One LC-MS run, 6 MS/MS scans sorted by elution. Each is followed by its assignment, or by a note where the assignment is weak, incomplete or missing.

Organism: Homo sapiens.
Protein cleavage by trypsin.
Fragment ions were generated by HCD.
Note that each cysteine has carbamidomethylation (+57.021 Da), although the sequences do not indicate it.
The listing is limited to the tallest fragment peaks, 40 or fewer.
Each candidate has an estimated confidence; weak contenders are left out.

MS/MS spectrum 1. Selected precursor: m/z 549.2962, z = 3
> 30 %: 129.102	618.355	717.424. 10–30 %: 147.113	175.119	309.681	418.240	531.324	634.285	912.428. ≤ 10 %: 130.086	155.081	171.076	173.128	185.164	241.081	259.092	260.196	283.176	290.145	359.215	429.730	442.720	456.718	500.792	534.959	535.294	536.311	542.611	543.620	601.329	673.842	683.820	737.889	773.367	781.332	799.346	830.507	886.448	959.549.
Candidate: (carb)-KKEEEELVSLKDR (99%)
PTMs: carbamylation on the N-terminus | From protein: Troponin T, cardiac muscle (TNNT2, P45379)
Identified fragments: {"y1": 175.119, "y2": 290.145, "y3": 418.240, "y4": 531.324, "y5": 618.355, "y5^2+": 309.681, "y6": 717.424, "y6^2+": 359.215, "y7": 830.507, "y8": 959.549, "y11^2+": 673.842, "y12^2+": 737.889, "y5-NH3": 601.329, "b2-NH3": 283.176, "b6-NH3": 799.346, "b7-NH3": 912.428, "b7-NH3^2+": 456.718, "prec-NH3^3+": 543.620, "int. EE-H2O": 241.081, "int. EE": 259.092}

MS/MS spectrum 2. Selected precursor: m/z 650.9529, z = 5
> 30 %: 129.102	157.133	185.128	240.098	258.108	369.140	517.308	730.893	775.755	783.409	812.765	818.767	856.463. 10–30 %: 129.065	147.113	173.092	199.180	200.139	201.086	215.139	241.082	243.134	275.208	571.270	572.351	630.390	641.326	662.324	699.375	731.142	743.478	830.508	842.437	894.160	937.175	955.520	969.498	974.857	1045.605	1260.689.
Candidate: LAEQELIETSERVQLLHSQNTSLINQKK at M+1 (75%) / LAEQELIETSERVQ(deam)LLHSQNTSLINQKK (15%)
A deamidated peptide is hard to tell from a heavier isotope of the unmodified one.
Identified fragments (first sequence): {"y1": 147.113, "y2": 275.208, "y4": 517.308, "y5": 630.390, "y6": 743.478, "y7": 830.508, "y9": 1045.605, "y11": 1260.689, "y12^2+": 699.375, "b2": 185.128, "b5": 571.270, "y1-H2O": 129.102, "a2": 157.133}

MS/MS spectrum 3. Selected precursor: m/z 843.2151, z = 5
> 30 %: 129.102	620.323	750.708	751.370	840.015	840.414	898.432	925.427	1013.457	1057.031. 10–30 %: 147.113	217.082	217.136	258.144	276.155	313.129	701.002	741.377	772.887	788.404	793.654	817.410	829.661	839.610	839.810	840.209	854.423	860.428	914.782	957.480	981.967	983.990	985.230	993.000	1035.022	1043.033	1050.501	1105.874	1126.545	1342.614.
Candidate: IMAEREDEELLRPVTTTQHLSEYKSELDFMSKEEK (90%)
PTMs: none | From protein: Titin (TTN, Q8WZ42)
Identified fragments: {"y1": 147.113, "y2": 276.155, "y5": 620.323, "y6": 751.370, "y7": 898.432, "y8": 1013.457, "y9": 1126.545, "y11": 1342.614, "y15^2+": 925.427, "y16^2+": 981.967, "y17^2+": 1050.501, "b17^2+": 993.000, "b18^2+": 1057.031, "b19^3+": 750.708, "b20^3+": 788.404, "b21^3+": 817.410, "b22^3+": 860.428, "b23^3+": 914.782, "b24^3+": 957.480, "y1-H2O": 129.102, "y2-H2O": 258.144, "b17-H2O^2+": 983.990, "a2": 217.136, "prec-H2O^5+": 839.610, "prec-NH3^5+": 839.810, "int. SE": 217.082, "prec-NH3^5+ isotope": 840.015, "prec-NH3^5+ 2nd isotope": 840.209, "prec-NH3^5+ 3rd isotope": 840.414}

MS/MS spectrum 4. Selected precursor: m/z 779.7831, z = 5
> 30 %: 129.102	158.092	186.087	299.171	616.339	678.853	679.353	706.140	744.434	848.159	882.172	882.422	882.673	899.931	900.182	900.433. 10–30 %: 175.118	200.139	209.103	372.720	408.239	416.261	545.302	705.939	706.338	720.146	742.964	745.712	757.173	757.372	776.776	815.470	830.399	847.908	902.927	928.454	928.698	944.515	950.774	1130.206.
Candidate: NALAHALQSARHDCDLLREQYEEETEAKAELQR (90%)
PTMs: only the fixed ones
Identified fragments: {"y1": 175.118, "y3": 416.261, "y4": 545.302, "y5": 616.339, "y6": 744.434, "y6^2+": 372.720, "y7": 815.470, "y7^2+": 408.239, "y8": 944.515, "y18^3+": 745.712, "y28^3+": 1130.206, "y30^5+": 720.146, "b2": 186.087, "b3": 299.171, "b24^3+": 950.774, "a2": 158.092}

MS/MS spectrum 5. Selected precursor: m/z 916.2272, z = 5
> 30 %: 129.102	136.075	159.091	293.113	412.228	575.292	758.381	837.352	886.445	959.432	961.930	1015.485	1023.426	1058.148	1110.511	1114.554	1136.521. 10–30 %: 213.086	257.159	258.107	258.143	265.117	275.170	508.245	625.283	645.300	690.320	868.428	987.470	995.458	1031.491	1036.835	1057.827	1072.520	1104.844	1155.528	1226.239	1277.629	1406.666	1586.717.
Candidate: KLNECLQEVYEPDWPGRDEANKIAENNDLLWM(ox)DYHQK (90%)
PTMs: oxidation on M32 | From protein: Myc box-dependent-interacting protein 1 (BIN1, O00499)
Identified fragments: {"y2": 275.170, "y3": 412.228, "y4": 575.292, "y5": 690.320, "y6": 837.352, "y7": 1023.426, "y8": 1136.521, "y26^3+": 1057.827, "b5": 645.300, "b6": 758.381, "b7": 886.445, "b8": 1015.485, "b8^2+": 508.245, "b9": 1114.554, "b10": 1277.629, "b11": 1406.666, "y1-H2O": 129.102, "y2-H2O": 257.159, "y2-NH3": 258.143, "y7-CH4SO": 959.432, "y8-CH4SO": 1072.520, "b7-H2O": 868.428, "int. PD": 213.086, "int. QE": 258.107, "int. YE-CO": 265.117, "int. YE": 293.113, "Imm-Y": 136.075, "Imm-W": 159.091}

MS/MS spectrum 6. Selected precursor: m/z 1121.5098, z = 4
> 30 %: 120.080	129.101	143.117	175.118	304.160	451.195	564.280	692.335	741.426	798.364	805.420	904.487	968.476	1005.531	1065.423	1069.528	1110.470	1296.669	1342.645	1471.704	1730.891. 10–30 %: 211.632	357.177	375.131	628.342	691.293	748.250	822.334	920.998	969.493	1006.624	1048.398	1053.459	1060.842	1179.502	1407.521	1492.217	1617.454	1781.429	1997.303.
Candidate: GLFDEEMNEILTDPSDDTKGFFDPNTEENLTYLQLM(ox)ER (90%)
PTMs: oxidation on M36 | From protein: Plectin (PLEC, Q15149)
Identified fragments: {"y1": 175.118, "y2": 304.160, "y3": 451.195, "y4": 564.280, "y5": 692.335, "y6": 805.420, "y7": 968.476, "y8": 1069.528, "y10": 1296.669, "b6": 691.293, "b7": 822.334, "b9": 1065.423, "y5-CH4SO": 628.342, "y6-CH4SO": 741.426, "y7-CH4SO": 904.487, "y8-CH4SO": 1005.531, "b9-NH3": 1048.398, "a2": 143.117, "int. NEI": 357.177, "int. EMN": 375.131, "Imm-F": 120.080}